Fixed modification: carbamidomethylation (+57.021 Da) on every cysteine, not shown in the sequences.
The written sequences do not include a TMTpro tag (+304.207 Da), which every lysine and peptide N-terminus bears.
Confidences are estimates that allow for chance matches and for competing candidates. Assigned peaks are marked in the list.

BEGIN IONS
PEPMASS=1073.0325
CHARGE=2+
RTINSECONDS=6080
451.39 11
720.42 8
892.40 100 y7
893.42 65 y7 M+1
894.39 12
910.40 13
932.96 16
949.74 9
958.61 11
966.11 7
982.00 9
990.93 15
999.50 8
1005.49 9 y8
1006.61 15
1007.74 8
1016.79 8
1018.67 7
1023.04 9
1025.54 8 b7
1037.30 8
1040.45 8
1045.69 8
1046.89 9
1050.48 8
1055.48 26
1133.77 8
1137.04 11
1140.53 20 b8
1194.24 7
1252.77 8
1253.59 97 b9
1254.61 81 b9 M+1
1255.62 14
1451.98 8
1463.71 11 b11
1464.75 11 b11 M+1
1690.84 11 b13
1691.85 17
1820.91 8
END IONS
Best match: LMSSNSTDLPLNIECF
Estimated confidence: 0.85
Competing matches: none found
Modified residues: only the fixed ones; Calculated mass: 2144.0454 Da; Error: +2.3 ppm; Explained intensity: 57%; Backbone bonds with an ion: 5 of 15; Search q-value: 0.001; From protein: Heat shock protein 105 kDa (HSPH1, Q92598); Precursor neutral mass: 2144.050 Da

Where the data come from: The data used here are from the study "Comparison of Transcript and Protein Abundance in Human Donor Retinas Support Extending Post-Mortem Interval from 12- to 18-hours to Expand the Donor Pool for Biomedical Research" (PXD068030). The sample comes from Homo sapiens. Sample details: material: retina (macular punch inferior to fovea); mixed in multiplex: post-mortem interval 12 h and 18 h, 7 donors; fraction: high pH fraction 26% acetonitrile. enzyme=trypsin. How were the spectra acquired? On Orbitrap Eclipse, using CID. Expect fragment mass errors of up to 0.5 m/z.